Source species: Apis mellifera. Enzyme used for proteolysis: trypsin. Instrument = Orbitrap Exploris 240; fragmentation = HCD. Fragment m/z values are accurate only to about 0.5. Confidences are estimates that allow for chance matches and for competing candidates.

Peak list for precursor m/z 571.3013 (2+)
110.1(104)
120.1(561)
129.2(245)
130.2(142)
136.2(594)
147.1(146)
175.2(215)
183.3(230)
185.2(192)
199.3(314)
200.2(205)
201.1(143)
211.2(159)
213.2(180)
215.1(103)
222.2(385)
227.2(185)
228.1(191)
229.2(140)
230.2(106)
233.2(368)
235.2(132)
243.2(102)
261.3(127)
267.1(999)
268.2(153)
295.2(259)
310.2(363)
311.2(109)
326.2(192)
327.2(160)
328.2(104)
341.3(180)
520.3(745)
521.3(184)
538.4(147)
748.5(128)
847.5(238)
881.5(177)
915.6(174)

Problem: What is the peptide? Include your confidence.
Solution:
1) MYVLDPIYK, probability 99%

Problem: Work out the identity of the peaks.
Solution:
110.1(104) [none]
120.1(561) [none]
129.2(245) [y1-H2O]
130.2(142) [none]
136.2(594) [imm Y]
147.1(146) [y1]
175.2(215) [none]
183.3(230) [none]
185.2(192) [none]
199.3(314) [none]
200.2(205) [none]
201.1(143) [none]
211.2(159) [none]
213.2(180) [none]
215.1(103) [none]
222.2(385) [none]
227.2(185) [none]
228.1(191) [none]
229.2(140) [none]
230.2(106) [none]
233.2(368) [none]
235.2(132) [none]
243.2(102) [none]
261.3(127) [none]
267.1(999) [a2]
268.2(153) [none]
295.2(259) [b2]
310.2(363) [y2]
311.2(109) [none]
326.2(192) [none]
327.2(160) [none]
328.2(104) [none]
341.3(180) [none]
520.3(745) [y4]
521.3(184) [y4 iso1]
538.4(147) [none]
748.5(128) [y6]
847.5(238) [y7]
881.5(177) [none]
915.6(174) [none]

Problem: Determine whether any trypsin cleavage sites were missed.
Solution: None present.

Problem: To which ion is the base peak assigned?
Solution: That's a2 at m/z 267.1, in other words the first 2 residues (MY), charge 1+, minus CO.

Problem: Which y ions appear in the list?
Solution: y1, y2, y4, y6 and y7.